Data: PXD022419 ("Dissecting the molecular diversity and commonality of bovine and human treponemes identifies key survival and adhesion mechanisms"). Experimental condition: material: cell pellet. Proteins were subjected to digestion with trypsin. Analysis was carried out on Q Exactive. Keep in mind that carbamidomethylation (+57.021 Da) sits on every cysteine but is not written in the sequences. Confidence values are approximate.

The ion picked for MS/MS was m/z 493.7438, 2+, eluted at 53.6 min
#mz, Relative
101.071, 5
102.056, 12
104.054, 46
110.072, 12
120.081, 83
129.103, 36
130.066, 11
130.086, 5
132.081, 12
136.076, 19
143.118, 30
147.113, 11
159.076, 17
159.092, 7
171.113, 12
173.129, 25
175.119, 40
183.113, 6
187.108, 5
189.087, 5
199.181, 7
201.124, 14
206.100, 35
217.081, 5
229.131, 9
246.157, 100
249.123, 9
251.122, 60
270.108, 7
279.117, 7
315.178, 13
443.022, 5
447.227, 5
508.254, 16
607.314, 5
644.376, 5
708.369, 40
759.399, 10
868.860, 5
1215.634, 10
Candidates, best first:
1. MFTVFDAR - 99%
Molecular formula: C45H67N11O12S | Precursor mass error: +4.0 ppm | Backbone bonds with an ion: 4 of 7 | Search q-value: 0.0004 | Precursor neutral mass: 985.473 Da
Fragment assignments: 104.054 (immonium M), 120.081 (immonium F), 173.129 (TV-CO internal), 175.119 (y1), 183.113 (TV-H2O internal), 201.124 (TV internal), 229.131 (y2-NH3), 246.157 (y2), 249.123 (FT internal), 251.122 (a2), 279.117 (b2), 508.254 (y4), 708.369 (y6)